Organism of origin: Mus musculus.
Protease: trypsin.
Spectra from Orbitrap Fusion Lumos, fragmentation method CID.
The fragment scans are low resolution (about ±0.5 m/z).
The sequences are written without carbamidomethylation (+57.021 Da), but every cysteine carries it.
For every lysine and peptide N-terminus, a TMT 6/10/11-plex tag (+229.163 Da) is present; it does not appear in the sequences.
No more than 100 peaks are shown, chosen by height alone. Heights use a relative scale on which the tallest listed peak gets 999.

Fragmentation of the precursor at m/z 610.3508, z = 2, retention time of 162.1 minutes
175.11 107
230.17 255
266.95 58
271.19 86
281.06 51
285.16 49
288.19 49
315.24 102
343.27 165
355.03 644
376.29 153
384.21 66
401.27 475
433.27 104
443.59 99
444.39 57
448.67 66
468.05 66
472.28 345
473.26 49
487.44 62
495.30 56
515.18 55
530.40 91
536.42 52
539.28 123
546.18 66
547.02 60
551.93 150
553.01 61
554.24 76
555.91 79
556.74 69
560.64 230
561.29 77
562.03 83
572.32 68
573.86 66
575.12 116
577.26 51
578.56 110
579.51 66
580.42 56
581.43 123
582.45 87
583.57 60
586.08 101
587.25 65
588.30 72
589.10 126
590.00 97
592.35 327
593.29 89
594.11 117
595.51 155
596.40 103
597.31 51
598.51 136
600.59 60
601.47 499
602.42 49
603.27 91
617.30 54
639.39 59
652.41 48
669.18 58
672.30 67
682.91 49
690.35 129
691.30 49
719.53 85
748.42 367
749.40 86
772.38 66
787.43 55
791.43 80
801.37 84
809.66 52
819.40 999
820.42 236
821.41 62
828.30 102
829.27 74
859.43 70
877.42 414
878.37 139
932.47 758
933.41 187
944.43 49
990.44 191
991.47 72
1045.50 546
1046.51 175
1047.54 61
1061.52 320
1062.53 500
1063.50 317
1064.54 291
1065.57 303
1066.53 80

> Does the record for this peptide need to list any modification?
No reportable modification.

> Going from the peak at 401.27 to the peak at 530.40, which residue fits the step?
Between the peaks lies a gap of 129.13, matching glutamate (E), for which the residue mass is 129.04.

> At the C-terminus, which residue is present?
Arginine [R].

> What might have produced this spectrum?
{"LEMSELLR": 0.99}

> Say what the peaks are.
175.11: y1+ | 271.19: y2-NH3+ | 288.19: y2+ | 315.24: a1+ | 343.27: b1+ | 384.21: y3-NH3+ | 401.27: y3+ | 472.28: b2+ | 473.26: b2+ iso1 | 530.40: y4+ | 601.47: p-H2O++ | 603.27: b3+ | 617.30: y5+ | 672.30: b4-H2O+ | 690.35: b4+ | 691.30: b4+ iso1 | 748.42: y6+ | 749.40: y6+ iso1 | 791.43: a5+ | 801.37: b5-H2O+ | 819.40: b5+ | 820.42: b5+ iso1 | 859.43: y7-H2O+ | 877.42: y7+ | 878.37: y7+ iso1 | 932.47: b6+ | 933.41: b6+ iso1 | 1045.50: b7+ | 1046.51: b7+ iso1

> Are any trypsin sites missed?
No missed sites.

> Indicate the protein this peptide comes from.
Sterile alpha motif domain-containing protein 11 (Samd11, Q1RNF8), residues 217 to 224.

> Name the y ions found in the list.
y1, y2, y3, y4, y5, y6 and y7.

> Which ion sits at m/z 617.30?
The m/z 617.30 peak is y5+, meaning the last 5 residues (SELLR), charge 1+.